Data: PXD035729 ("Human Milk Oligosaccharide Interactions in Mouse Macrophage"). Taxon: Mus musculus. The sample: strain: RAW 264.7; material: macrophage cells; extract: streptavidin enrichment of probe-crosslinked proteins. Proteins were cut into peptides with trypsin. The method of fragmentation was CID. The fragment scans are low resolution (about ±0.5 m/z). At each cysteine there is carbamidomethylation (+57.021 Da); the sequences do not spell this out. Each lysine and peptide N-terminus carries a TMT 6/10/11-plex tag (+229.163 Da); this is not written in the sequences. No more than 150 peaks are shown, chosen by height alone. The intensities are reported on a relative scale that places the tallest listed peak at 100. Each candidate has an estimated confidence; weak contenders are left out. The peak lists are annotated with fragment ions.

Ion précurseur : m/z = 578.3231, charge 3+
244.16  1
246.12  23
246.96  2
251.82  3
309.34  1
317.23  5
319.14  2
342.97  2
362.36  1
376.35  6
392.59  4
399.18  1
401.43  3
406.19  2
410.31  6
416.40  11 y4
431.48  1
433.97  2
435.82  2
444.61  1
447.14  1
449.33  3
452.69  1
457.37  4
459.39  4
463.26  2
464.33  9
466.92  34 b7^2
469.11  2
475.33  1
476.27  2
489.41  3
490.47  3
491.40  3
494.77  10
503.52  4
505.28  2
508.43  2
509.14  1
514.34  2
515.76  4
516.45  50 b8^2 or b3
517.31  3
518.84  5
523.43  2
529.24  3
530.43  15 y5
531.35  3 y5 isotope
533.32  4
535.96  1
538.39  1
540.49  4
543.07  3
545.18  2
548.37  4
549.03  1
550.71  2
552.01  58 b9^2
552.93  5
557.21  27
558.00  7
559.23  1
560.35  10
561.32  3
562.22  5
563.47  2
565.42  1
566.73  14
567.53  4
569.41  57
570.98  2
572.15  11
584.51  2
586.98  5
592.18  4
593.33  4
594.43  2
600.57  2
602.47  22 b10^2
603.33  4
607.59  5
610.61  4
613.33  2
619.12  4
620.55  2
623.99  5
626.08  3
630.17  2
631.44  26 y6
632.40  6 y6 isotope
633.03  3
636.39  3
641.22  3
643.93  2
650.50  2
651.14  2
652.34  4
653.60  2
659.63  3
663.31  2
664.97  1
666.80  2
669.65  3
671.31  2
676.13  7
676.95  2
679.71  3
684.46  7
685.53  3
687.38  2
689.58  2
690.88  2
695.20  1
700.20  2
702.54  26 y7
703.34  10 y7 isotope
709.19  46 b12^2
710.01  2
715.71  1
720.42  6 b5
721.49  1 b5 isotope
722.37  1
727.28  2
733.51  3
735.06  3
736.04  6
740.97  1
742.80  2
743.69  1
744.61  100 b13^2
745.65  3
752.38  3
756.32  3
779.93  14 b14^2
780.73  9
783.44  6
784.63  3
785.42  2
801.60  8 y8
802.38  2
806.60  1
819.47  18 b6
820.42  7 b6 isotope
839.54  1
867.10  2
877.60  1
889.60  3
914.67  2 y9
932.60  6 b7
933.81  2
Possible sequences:
  N[Deamidated]GNFGVLVATNVAAR (likely)
  NGN[Deamidated]FGVLVATNVAAR (long shot)
The doubt is over which residue is modified.
Species: Mus musculus
Measured neutral mass: 1731.947 Da